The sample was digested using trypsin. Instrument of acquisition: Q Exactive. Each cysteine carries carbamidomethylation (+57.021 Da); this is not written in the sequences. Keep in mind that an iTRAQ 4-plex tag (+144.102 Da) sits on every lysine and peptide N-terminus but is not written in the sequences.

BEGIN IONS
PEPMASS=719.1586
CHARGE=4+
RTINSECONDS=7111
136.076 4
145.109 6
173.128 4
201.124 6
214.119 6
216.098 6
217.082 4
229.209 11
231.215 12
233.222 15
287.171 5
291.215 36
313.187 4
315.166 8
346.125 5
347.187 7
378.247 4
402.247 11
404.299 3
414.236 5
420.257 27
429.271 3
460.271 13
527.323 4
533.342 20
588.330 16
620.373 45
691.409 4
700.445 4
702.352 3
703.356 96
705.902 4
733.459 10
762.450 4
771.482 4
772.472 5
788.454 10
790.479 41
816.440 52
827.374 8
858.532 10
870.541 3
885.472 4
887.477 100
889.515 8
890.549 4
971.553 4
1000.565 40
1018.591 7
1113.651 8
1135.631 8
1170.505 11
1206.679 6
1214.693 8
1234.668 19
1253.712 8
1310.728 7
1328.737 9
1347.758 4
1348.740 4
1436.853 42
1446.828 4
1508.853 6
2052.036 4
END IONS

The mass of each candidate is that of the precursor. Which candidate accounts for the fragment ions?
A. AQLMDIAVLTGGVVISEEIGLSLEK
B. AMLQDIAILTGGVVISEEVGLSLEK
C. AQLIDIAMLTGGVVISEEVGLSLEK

The answer is B, AMLQDIAILTGGVVISEEVGLSLEK.

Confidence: almost certain
Matched peaks: 145.11 [intact tag] | 173.13 [IS-CO internal] | 201.12 [IS internal] | 214.12 [GGV internal] | 216.10 [TGG internal] | 217.08 [SE internal] | 291.22 [y(1)] | 313.19 [GGVV internal] | 315.17 [TGGV internal] | 346.13 [SEE internal] | 347.19 [b(2)] | 402.25 [y(2)-H2O] | 420.26 [y(2)] | 460.27 [b(3)] | 533.34 [y(3)] | 588.33 [b(4)] | 620.37 [y(4)] | 703.36 [b(5)] | 733.46 [y(5)] | 772.47 [y(6)-H2O] | 790.48 [y(6)] | 816.44 [b(6)] | 887.48 [b(7)] | 1000.57 [b(8)] | 1018.59 [y(8)] | 1113.65 [b(9)] | 1214.69 [b(10)] | 1234.67 [y(10)] | 1253.71 [b(11)-H2O] | 1310.73 [b(12)-H2O] | 1328.74 [b(12)] | 1347.76 [y(11)] | 1446.83 [y(12)] | 1508.85 [b(14)-H2O]